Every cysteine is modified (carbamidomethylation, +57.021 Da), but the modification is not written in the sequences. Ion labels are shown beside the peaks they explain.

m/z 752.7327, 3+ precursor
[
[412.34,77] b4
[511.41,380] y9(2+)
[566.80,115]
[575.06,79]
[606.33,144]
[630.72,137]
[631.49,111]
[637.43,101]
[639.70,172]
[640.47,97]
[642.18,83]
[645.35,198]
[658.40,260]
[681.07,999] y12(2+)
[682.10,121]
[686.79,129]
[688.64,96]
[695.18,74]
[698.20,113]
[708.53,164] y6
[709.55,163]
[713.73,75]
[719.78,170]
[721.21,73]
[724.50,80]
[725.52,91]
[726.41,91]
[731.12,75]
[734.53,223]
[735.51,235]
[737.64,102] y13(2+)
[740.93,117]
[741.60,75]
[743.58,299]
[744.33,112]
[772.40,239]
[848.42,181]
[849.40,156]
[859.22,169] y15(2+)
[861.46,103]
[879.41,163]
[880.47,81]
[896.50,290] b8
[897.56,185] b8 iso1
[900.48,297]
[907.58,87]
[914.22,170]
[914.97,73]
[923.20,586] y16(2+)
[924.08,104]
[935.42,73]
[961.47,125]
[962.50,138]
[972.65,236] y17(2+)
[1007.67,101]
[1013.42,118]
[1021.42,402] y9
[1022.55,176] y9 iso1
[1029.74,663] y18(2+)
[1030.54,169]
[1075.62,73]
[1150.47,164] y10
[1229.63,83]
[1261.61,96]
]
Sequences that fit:
1. VVNVQENIPIEPSEPEVVHK - 99%
Mods: none
Calculated monoisotopic mass: 2255.1798 Da
Backbone bonds with an ion: 9 of 19
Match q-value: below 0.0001
Neutral mass: 2255.176 Da

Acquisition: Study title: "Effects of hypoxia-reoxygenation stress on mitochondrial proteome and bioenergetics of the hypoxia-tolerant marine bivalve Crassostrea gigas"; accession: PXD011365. Organism: Magallana gigas. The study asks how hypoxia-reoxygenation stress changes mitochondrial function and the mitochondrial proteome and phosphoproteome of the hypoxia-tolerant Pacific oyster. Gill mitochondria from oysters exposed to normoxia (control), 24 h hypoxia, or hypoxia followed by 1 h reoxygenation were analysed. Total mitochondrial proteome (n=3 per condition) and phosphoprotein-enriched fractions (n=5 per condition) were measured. The sample: material: gill mitochondria; extract: phosphoprotein-enriched mitochondrial proteins. Proteins were subjected to digestion with trypsin. Fragments were measured at unit resolution, so match them within 0.5 m/z.